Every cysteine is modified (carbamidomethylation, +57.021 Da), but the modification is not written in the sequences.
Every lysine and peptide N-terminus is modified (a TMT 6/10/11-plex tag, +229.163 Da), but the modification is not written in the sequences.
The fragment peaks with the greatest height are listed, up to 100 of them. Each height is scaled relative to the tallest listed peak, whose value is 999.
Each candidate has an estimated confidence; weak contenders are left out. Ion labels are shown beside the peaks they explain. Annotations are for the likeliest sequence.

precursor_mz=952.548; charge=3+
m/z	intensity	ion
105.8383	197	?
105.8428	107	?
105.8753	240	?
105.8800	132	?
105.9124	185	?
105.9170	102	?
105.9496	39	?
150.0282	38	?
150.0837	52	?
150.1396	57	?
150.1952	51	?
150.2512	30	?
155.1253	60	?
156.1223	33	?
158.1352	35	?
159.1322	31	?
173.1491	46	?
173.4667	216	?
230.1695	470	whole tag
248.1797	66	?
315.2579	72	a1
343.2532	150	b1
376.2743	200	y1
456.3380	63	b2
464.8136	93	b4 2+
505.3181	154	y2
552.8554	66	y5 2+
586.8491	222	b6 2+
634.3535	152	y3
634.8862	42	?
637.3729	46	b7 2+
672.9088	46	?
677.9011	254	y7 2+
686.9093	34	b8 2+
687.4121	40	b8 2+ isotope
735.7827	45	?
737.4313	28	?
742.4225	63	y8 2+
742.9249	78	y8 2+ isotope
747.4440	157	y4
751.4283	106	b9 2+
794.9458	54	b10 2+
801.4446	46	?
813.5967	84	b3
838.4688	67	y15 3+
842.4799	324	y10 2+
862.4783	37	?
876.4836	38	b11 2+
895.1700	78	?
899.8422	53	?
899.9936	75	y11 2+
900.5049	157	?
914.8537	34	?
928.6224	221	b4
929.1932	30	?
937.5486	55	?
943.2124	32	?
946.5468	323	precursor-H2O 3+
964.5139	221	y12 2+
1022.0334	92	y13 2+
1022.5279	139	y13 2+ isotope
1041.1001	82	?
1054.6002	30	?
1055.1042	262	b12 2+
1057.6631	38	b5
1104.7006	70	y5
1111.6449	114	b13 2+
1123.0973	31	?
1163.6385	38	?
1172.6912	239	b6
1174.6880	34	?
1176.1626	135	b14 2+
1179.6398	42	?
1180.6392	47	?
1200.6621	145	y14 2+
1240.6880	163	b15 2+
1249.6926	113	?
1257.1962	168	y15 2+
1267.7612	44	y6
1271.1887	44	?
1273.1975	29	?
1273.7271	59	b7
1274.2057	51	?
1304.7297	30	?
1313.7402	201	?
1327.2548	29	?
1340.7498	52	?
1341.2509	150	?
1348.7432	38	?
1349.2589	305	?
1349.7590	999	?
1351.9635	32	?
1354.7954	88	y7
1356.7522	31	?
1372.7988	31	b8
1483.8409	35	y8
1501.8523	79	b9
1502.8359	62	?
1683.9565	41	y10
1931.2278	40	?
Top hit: ILKDEDTVESYKIEEK
Confidence in the match: 0.99
Chemical formula: C117[13C]16H219N23[15N]4O40
Intensity explained: 54%
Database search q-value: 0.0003
Species: Chaetomium thermophilum
Precursor neutral mass: 2854.622 Da
Order not fixed by the main ion series: none

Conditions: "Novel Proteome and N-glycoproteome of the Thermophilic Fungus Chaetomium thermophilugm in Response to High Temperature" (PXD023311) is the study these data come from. The sample is from Thermochaetoides thermophila. The sample: strain: CGMCC 3.17990; material: mycelium; medium: CCM medium; time: 3 days growth; temperature: 30, 50 and 55 °C mixed in one TMT set; fraction: 12. Proteolysis was carried out with trypsin. Recorded with HCD fragmentation (instrument: Q Exactive Plus).